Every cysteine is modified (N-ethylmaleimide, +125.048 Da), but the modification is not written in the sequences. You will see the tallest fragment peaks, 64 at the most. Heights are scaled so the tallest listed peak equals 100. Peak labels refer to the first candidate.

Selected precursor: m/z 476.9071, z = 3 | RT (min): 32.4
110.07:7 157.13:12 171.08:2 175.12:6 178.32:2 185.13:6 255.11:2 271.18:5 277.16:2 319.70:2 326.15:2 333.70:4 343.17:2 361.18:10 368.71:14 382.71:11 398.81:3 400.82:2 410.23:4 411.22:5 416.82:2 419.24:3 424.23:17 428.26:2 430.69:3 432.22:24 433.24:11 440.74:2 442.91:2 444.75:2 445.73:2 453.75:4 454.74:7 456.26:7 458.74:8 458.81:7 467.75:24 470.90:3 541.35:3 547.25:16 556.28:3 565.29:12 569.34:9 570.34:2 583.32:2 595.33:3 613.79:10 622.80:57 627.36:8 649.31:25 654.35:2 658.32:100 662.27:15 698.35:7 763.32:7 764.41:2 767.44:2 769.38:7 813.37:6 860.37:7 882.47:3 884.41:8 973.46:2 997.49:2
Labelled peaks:
y1 +R: 175.12
y3 +GE: 361.18
y4 +A: 432.22
y5 +D: 547.25
y6 +D: 662.27
y7 +T: 763.32
y8 +P: 860.37
y8 2+: 430.69
y9 +L: 973.46
y10 2+ +R: 565.29
y11 2+ +D: 622.80
y12 2+ +A: 658.32
b2 +LA: 185.13
b4 +DR: 456.26
b5 +L: 569.34
b6 2+ +P: 333.70
b7 +T: 767.44
b8 +D: 882.47
y3-H2O: 343.17
y10-H2O 2+: 556.28
y11-H2O 2+: 613.79
y12-H2O 2+: 649.31
a2: 157.13
a4: 428.26
a5: 541.35
parent-H2O 3+: 470.90
Match: LADRLPTDDAGER - secure, 99%
Modified residues: none
Elemental formula: C58H97N19O23
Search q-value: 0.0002
Protein: BY PROTMAP: gi|472586923|gb|EMS24422.1| Ankyrin repeat protein [Rhodosporidium toruloides NP11] gi|647394898|emb|CDR36133.1| RHTO0S01e14994g1_1 [Rhodosporidium toruloides] (FGENESH: predicted gene_1.691, A0A0K3C8M6)
Organism: Rhodotorula toruloides
Observed mass: 1427.699 Da
Order not shown by the fragments: G11-E12

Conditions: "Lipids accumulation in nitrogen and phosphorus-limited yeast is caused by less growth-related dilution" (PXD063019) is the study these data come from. The study's record names Yarrowia lipolytica and Rhodotorula toruloides. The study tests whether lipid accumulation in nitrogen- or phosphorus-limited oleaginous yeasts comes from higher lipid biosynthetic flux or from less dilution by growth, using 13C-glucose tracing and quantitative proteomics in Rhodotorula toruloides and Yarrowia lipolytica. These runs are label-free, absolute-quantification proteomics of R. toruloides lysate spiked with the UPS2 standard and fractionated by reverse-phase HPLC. Sample conditions: strain: IFO0880; material: cells; method: label-free data-dependent acquisition, Orbitrap Fusion Lumos. Peptides were produced with trypsin as the protease. Fragmentation mode: HCD.